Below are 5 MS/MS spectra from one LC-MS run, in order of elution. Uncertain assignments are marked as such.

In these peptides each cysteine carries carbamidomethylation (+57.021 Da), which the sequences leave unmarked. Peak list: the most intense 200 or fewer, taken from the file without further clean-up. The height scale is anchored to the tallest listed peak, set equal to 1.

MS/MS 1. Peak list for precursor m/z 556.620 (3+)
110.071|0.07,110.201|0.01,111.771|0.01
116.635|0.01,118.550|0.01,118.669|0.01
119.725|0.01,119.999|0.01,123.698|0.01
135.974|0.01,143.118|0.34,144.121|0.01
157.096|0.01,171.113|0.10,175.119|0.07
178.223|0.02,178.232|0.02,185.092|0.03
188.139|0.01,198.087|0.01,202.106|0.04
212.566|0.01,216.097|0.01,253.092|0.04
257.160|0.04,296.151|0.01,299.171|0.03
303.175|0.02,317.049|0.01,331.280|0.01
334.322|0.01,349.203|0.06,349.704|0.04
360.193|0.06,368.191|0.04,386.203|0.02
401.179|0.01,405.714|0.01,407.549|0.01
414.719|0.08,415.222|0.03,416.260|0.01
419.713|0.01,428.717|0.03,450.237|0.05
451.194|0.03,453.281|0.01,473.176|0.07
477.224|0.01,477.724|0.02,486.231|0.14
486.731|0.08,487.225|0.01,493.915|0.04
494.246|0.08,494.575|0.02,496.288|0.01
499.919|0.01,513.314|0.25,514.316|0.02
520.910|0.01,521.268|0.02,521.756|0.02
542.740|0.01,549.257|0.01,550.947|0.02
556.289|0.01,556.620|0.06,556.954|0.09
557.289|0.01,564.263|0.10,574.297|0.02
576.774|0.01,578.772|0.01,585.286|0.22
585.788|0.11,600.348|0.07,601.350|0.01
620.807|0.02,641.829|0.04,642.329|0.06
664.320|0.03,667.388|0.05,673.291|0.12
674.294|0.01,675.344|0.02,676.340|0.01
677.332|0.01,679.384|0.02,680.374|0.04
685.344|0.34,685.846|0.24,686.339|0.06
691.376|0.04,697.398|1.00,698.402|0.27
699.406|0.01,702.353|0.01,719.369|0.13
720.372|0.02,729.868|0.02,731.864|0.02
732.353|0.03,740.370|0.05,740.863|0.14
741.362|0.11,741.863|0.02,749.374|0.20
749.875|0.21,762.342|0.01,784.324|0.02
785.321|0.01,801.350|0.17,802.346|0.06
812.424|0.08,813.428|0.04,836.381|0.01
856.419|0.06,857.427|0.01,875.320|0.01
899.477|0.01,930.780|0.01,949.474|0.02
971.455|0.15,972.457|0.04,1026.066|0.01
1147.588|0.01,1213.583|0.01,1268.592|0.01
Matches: unidentified
Neutral mass: 1666.838 Da

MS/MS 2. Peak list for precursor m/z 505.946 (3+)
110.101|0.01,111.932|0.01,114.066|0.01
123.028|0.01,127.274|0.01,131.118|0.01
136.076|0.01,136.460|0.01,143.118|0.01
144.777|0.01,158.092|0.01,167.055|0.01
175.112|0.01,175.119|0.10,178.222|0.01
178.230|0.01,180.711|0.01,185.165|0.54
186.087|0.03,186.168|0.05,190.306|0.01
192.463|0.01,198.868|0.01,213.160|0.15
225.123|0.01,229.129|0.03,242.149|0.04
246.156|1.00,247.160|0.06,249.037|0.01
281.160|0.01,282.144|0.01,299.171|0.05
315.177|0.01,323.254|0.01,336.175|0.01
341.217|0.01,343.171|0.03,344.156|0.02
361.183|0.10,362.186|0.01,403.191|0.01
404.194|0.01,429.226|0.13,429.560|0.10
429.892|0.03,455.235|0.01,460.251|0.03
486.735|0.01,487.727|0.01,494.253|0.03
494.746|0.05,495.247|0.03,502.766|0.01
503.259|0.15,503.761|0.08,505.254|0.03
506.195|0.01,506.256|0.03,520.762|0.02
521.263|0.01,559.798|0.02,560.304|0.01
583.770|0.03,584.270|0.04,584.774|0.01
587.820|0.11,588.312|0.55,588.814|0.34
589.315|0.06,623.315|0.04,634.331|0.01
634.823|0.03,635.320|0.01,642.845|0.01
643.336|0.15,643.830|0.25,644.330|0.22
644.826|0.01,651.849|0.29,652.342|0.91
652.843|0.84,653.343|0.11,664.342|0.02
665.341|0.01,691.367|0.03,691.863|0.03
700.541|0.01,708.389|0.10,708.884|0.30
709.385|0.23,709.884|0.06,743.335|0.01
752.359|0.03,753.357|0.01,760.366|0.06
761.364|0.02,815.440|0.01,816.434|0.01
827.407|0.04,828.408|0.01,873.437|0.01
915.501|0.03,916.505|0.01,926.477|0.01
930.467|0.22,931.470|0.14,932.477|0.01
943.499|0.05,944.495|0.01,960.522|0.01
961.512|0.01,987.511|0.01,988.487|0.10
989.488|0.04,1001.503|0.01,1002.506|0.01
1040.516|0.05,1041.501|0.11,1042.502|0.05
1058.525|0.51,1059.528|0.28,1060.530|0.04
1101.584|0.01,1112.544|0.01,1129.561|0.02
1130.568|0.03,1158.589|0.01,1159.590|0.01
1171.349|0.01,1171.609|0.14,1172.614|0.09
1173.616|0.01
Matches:
  VLQGLPREYVN[Deamidated]AR, almost certain, 99%
Chemical formula: C67H110N20O20 | Neutral mass: 1514.816 Da
Ions assigned:
- 136.076: Imm-Y
- 158.092: y1-NH3+
- 175.119: y1+
- 185.165: a2+
- 186.087: int(QG)
- 186.168: a2+ isotope
- 213.160: b2+
- 229.129: y2-NH3+
- 242.149: int(LQ)
- 246.156: y2+
- 247.160: y2+ isotope
- 299.171: int(LQG)
- 341.217: b3+
- 343.171: y3-H2O+
- 344.156: y3-NH3+
- 361.183: y3+
- 362.186: y3+ isotope
- 460.251: y4+
- 494.253: y8-H2O++
- 494.746: y8-NH3++
- 495.247: y8-NH3++ isotope
- 503.259: y8++
- 503.761: y8++ isotope
- 559.798: y9++
- 560.304: y9++ isotope
- 588.312: y10++
- 588.814: y10++ isotope
- 589.315: y10++ 2nd isotope
- 623.315: y5+
- 643.336: y11-H2O++
- 643.830: y11-NH3++
- 644.330: y11-NH3++ isotope
- 652.342: y11++
- 652.843: y11++ isotope
- 653.343: y11++ 2nd isotope
- 708.884: y12++
- 709.385: y12++ isotope
- 709.884: y12++ 2nd isotope
- 752.359: y6+
- 753.357: y6+ isotope
- 760.366: int(PREYVN[Deamidated])
- 761.364: int(PREYVN[Deamidated]) isotope
- 988.487: y8-NH3+
- 989.488: y8-NH3+ isotope
- 1158.589: y10-NH3+
- 1159.590: y10-NH3+ isotope

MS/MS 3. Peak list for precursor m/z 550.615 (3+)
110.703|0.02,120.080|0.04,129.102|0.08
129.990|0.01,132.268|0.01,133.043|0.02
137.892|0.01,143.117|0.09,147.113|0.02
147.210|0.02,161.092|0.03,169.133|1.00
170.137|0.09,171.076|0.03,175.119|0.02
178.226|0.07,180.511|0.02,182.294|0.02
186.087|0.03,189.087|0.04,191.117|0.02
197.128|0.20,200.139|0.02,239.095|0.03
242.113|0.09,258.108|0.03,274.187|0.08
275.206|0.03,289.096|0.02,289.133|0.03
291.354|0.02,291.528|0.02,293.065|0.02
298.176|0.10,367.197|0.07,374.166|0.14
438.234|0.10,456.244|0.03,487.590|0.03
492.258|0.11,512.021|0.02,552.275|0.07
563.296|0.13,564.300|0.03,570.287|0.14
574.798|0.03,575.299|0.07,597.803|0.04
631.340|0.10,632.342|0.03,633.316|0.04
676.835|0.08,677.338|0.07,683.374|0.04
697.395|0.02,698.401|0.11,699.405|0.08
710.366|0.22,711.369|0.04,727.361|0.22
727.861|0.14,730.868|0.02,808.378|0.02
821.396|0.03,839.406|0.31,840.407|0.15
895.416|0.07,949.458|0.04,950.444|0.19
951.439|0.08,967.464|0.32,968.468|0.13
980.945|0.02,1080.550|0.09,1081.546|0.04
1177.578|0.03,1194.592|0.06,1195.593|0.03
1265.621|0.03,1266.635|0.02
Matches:
  [Delta:H(2)C(2)]-AVTSANIQEFAGCKK, highly likely, 85%
Neutral mass: 1648.823 Da
Ions assigned:
- 120.080: Imm-F
- 129.102: y1-H2O+
- 133.043: Imm-C(cam)
- 147.113: y1+
- 161.092: int(TS-CO)
- 169.133: a2+
- 170.137: a2+ isotope
- 171.076: int(TS-H2O)
- 186.087: int(AN)
- 189.087: int(TS)
- 197.128: b2+
- 258.108: int(QE)
- 275.206: y2+
- 289.096: int(AGC)
- 289.133: int(CK)
- 298.176: b3+
- 367.197: b4-H2O+
- 374.166: int(TSAN)
- 438.234: b5-H2O+
- 456.244: b5+
- 492.258: y4+
- 552.275: b6-H2O+
- 563.296: y5+
- 564.300: y5+ isotope
- 570.287: b6+
- 597.803: y10++
- 633.316: y11++
- 676.835: y12++
- 677.338: y12++ isotope
- 683.374: b7+
- 710.366: y6+
- 711.369: y6+ isotope
- 727.361: y13++
- 727.861: y13++ isotope
- 821.396: y7-H2O+
- 839.406: y7+
- 840.407: y7+ isotope
- 949.458: y8-H2O+
- 950.444: y8-NH3+
- 967.464: y8+
- 968.468: y8+ isotope
- 1080.550: y9+
- 1081.546: y9+ isotope
- 1194.592: y10+
- 1195.593: y10+ isotope
- 1265.621: y11+
- 1266.635: y11+ isotope

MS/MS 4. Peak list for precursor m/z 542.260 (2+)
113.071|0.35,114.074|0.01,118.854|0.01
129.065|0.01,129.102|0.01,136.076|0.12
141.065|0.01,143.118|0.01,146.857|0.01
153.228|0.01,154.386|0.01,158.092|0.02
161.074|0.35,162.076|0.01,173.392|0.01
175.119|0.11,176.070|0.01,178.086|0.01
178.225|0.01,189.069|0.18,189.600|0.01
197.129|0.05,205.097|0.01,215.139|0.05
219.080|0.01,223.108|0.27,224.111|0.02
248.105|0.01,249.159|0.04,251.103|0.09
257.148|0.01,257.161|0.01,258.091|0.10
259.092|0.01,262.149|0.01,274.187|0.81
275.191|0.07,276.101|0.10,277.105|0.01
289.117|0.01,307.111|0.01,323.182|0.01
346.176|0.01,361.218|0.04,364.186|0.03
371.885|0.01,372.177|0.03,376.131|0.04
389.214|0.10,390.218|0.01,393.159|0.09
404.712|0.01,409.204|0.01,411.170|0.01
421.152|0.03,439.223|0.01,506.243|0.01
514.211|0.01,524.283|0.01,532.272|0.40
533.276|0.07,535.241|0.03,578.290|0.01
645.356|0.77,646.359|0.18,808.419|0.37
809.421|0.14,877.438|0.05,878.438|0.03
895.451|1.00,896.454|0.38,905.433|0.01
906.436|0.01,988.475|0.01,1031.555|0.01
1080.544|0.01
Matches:
  GMSYLE[Methyl]DVR, highly likely, 90%
Chemical formula: C46H74N12O16S | Neutral mass: 1082.505 Da
Ions assigned:
- 136.076: Imm-Y
- 158.092: y1-NH3+
- 161.074: a2+
- 162.076: a2+ isotope
- 175.119: y1+
- 189.069: b2+
- 219.080: int(MS)
- 223.108: int(SY-CO)
- 224.111: int(SY-CO) isotope
- 248.105: a3+
- 251.103: int(SY)
- 257.148: int(LE[Methyl])
- 257.161: y2-NH3+
- 258.091: b3-H2O+
- 259.092: int(E[Methyl]D)
- 274.187: y2+
- 275.191: y2+ isotope
- 276.101: b3+
- 277.105: b3+ isotope
- 323.182: y5++
- 346.176: int(SYL-H2O)
- 364.186: int(SYL)
- 372.177: int(LE[Methyl]D)
- 389.214: y3+
- 390.218: y3+ isotope
- 404.712: y6++
- 421.152: b4-H2O+
- 439.223: y7-H2O++
- 532.272: y4+
- 533.276: y4+ isotope
- 535.241: int(YLE[Methyl]D)
- 645.356: y5+
- 646.359: y5+ isotope
- 808.419: y6+
- 809.421: y6+ isotope
- 877.438: y7-H2O+
- 878.438: y7-H2O+ isotope
- 895.451: y7+
- 896.454: y7+ isotope

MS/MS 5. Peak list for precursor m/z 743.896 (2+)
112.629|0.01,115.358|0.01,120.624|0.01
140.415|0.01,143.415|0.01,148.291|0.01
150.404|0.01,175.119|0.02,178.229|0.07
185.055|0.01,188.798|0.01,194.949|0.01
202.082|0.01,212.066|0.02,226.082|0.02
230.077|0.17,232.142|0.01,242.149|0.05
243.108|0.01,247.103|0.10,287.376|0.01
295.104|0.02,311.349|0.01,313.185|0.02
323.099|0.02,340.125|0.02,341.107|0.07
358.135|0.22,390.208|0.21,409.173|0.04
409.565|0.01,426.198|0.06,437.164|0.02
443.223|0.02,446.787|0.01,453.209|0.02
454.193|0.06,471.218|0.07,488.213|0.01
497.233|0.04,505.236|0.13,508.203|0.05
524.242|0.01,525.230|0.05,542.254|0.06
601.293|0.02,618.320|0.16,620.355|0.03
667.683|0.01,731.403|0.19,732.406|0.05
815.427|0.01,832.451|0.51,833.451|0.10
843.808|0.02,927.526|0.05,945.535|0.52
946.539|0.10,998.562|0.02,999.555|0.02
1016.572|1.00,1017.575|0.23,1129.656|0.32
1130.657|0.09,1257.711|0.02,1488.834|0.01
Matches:
  NN[Deamidated]QLALTLIDTNR, more likely than not, 75%
  N[Deamidated]NQLALTLIDTNR, less likely, 25%
The site of the modification is ambiguous.
Neutral mass: 1485.777 Da
Ions assigned, assuming the first:
- 175.119: y1+
- 202.082: a2+
- 212.066: b2-H2O+
- 230.077: b2+
- 242.149: int(QL)
- 313.185: int(QLA)
- 340.125: b3-H2O+
- 341.107: b3-NH3+
- 358.135: b3+
- 390.208: y3+
- 443.223: a4+
- 453.209: b4-H2O+
- 454.193: b4-NH3+
- 471.218: b4+
- 488.213: y4-NH3+
- 505.236: y4+
- 524.242: b5-H2O+
- 525.230: b5-NH3+
- 542.254: b5+
- 601.293: y5-NH3+
- 618.320: y5+
- 620.355: y11-H2O++
- 731.403: y6+
- 732.406: y6+ isotope
- 815.427: y7-NH3+
- 832.451: y7+
- 833.451: y7+ isotope
- 927.526: y8-H2O+
- 945.535: y8+
- 946.539: y8+ isotope
- 998.562: y9-H2O+
- 1016.572: y9+
- 1017.575: y9+ isotope
- 1129.656: y10+
- 1130.657: y10+ isotope
- 1257.711: y11+

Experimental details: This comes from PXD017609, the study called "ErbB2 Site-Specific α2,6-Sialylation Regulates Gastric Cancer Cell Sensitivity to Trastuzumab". Sampled organism(s): Homo sapiens. Sample details: material: ErbB2 immunoprecipitate, gel band. The enzyme used for digestion was trypsin. The mass spectrometer used was Orbitrap Fusion, with HCD as the fragmentation method.